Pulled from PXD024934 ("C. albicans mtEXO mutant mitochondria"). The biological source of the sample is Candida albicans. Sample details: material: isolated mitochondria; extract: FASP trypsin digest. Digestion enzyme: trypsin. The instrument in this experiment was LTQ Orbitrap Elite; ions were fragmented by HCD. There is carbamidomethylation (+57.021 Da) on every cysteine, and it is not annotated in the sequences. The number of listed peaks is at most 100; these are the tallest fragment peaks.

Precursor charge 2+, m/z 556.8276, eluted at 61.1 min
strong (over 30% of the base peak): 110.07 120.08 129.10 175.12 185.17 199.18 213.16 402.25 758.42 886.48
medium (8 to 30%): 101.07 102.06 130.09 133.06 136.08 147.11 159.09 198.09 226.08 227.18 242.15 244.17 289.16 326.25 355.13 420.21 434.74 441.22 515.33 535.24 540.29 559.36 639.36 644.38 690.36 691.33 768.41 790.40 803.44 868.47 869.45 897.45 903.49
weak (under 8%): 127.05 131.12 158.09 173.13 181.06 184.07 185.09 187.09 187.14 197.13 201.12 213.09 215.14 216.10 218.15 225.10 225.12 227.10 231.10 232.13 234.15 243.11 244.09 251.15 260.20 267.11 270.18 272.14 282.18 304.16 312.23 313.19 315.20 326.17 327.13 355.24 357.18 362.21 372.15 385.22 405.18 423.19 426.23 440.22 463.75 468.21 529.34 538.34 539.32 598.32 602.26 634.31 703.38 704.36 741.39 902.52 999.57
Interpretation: LIQNEILNR [99%]
Mods: none; Molecular formula: C48H85N15O15; Monoisotopic mass: 1111.6350 Da; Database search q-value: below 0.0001; From protein: Chaperone ATPase (HSP104, A0A1D8PTP9); Location: 828-836
Interpreted peaks: {"199.18": "a2+", "886.48": "y7+", "758.42": "y6+", "402.25": "y3+", "175.12": "y1+", "101.07": "immonium Q", "515.33": "y4+", "869.45": "y7-NH3+", "434.74": "y7-H2O++", "644.38": "y5+", "102.06": "immonium E", "289.16": "y2+", "227.18": "b2+", "868.47": "y7-H2O+", "272.14": "y2-NH3+", "598.32": "b5+", "357.18": "int NEI", "372.15": "int QNE", "999.57": "y8+", "385.22": "y3-NH3+", "355.24": "b3+", "741.39": "y6-NH3+", "158.09": "y1-NH3+"}